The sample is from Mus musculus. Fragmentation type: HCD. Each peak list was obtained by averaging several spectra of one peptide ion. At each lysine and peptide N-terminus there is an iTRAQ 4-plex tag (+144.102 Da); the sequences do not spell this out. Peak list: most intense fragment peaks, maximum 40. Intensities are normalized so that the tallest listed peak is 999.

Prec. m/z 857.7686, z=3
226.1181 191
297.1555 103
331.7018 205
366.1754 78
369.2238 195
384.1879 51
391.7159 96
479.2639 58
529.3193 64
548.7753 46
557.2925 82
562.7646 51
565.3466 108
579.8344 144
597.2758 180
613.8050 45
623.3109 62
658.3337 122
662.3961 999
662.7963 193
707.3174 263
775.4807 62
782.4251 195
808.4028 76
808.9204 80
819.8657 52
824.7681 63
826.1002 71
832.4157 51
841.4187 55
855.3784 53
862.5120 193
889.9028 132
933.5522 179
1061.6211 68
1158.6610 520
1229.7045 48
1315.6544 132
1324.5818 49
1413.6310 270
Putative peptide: VERPSS[Phospho]PFSMAPQASLPPVPPR, probability 85%; alternatively VERPS[Phospho]SPFSMAPQASLPPVPPR, probability 15%
The fragments leave the site open.
Modifications: phosphorylation on S6 | Chemical formula: C109[13C]3H180N30[15N]O34PS | From protein: E3 ubiquitin-protein ligase CBL (Cbl, P22682) | Location: 476-497 | Organism: Mus musculus
Annotation under the best match:
- 226.1181: internal-PQ
- 297.1555: internal-APQ
- 331.7018: y6^2
- 369.2238: y3
- 384.1879: internal-PQAS
- 391.7159: b6-H3PO4^2
- 529.3193: b3
- 557.2925: b9-H3PO4^2
- 562.7646: b8^2
- 565.3466: y5
- 579.8344: y11^2
- 597.2758: b9-H2O^2
- 658.3337: b11-H3PO4^2
- 662.3961: y6
- 662.7963: b10-H2O^2
- 707.3174: b11^2
- 775.4807: y7
- 782.4251: b6-H3PO4
- 862.5120: y8
- 889.9028: b15-H2O^2
- 933.5522: y9
- 1158.6610: y11
- 1229.7045: y12
- 1315.6544: b11-H3PO4
- 1324.5818: b10-H2O
- 1413.6310: b11